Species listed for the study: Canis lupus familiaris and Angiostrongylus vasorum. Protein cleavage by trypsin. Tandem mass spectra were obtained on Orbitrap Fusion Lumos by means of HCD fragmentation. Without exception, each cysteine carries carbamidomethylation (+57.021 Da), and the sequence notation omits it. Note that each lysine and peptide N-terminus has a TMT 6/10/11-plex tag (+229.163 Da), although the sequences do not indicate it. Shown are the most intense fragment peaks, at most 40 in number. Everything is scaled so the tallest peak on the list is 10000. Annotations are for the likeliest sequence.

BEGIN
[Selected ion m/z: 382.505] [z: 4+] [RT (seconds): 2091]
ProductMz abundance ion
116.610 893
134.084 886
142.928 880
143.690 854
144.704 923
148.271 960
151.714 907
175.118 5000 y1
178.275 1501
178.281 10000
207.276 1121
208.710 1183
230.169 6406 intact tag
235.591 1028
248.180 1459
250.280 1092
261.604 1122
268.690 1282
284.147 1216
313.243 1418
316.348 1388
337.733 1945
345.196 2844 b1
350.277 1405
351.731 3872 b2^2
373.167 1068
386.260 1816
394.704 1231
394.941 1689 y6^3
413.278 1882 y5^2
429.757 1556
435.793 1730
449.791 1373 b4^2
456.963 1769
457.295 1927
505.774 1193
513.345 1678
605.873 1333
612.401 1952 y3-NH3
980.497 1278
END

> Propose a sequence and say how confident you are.
1. DKPVPKR | good